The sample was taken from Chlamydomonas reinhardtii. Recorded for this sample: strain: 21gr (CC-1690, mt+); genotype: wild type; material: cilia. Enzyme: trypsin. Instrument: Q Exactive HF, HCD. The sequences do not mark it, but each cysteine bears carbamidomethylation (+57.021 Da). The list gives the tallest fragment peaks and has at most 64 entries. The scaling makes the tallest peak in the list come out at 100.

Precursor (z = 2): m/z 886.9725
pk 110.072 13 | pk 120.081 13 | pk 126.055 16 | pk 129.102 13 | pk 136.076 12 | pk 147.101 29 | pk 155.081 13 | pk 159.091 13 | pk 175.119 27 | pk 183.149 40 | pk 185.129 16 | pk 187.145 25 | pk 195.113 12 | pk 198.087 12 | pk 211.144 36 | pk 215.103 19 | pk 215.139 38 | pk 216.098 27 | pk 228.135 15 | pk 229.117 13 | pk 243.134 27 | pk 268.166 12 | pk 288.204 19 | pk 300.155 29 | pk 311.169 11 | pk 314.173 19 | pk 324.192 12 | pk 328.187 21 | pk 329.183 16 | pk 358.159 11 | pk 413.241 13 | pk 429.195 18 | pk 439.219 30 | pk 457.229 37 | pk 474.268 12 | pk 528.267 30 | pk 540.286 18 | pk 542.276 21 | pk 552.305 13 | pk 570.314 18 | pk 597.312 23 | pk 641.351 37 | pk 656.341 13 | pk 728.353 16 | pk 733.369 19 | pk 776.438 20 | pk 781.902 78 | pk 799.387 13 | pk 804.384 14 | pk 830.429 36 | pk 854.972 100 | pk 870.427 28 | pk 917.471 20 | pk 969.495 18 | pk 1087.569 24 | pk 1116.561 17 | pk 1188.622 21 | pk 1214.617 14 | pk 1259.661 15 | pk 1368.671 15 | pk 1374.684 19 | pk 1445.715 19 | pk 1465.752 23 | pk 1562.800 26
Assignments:
120.081  imm F
175.119  y1
183.149  a2
211.144  b2
656.341  y12²⁺
733.369  y14²⁺
776.438  y7
781.902  y15²⁺
830.429  y16²⁺
1214.617  y11
1368.671  y13
1465.752  y14
1562.800  y15
Call: LPPPGPPPEDVGFLQGR
Reliability: 99%
PTMs: none
Formula: C82H125N21O23
Theoretical neutral mass: 1771.9257 Da
Bond coverage: 8 of 16
From protein: Dynein heavy chain (CHLRE_01g021950v5, A0A2K3E6A9)
Protein positions: 10-26
Precursor neutral mass: 1771.930 Da
Another precursor seems to contribute: TIVDTQFVAAMGPPGGGR/2 at m/z 887.45, with b2 215.139, y6 540.286, y7 597.312, y8 728.353, y9 799.387, y10 870.427, y11 969.495, y12 1116.561